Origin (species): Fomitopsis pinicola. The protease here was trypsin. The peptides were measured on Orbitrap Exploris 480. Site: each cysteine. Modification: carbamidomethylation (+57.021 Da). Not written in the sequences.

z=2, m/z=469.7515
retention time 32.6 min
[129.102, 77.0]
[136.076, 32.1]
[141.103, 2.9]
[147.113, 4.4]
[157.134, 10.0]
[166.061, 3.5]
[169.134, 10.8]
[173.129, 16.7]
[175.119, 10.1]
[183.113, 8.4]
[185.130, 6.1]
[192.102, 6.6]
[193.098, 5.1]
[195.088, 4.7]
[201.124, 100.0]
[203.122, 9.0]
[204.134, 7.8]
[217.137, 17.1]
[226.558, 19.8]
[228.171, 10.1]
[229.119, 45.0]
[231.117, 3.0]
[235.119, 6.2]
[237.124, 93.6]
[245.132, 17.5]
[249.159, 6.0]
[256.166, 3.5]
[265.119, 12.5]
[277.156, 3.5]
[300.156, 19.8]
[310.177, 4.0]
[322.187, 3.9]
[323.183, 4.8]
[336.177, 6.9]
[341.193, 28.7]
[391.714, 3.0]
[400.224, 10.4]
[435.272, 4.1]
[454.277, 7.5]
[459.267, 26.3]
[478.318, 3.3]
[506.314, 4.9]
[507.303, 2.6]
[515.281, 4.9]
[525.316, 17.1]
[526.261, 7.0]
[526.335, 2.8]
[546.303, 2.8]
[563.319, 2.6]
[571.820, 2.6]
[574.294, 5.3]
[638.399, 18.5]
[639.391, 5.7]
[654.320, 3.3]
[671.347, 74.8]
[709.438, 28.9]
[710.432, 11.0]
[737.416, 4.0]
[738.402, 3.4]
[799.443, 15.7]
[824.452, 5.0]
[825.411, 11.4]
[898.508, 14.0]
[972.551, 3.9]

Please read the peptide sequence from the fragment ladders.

The precursor ion (m/z 469.7515, charge 2+) has a neutral mass of 937.488 Da.

y ladder from the C-terminus, baseline water + proton = 19.018:
y1 175.119: +156.101 = R
y(n) 526.261: +351.142 = residues not identified by this step
y(n) 825.411: +299.150 = a gap that fits L/I + W (order open)
Beyond the last y ion, up to the whole peptide (MH+): 113.08 = L/I

Stepping through the b ions from the N-terminus, beginning from a proton (1.007):
b2 229.119: +228.112 = a gap that fits D + L/I, or E + V, or M + P (order open)
b3 300.156: +71.037 = A

Given the precursor mass, the b ion at 229.119 and the y ion at 825.411 break bonds that are 115.03 apart: D
Given the precursor mass, the b ion at 300.156 and the y ion at 526.261 break bonds that are 113.09 apart: L/I

The steps fix LDAL(351.142 Da)R, where a mass stands for residues that they leave open. Read L as L or I.

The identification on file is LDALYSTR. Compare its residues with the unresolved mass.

- YST: calculated 351.143, observed 351.142
Peptide mass: 937.487 Da (calculated).

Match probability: 95%
Identified fragments:
201.124 a2
229.119 b2
136.076 imm(Y)
300.156 b3
825.411 y7
175.119 y1
526.261 y4
Apparently also in the isolation window: DLALAIHGK [z=2] - y1 147.113, y2 204.134, y3 341.193, y4 454.277, y5 525.316, y6 638.399, y7 709.438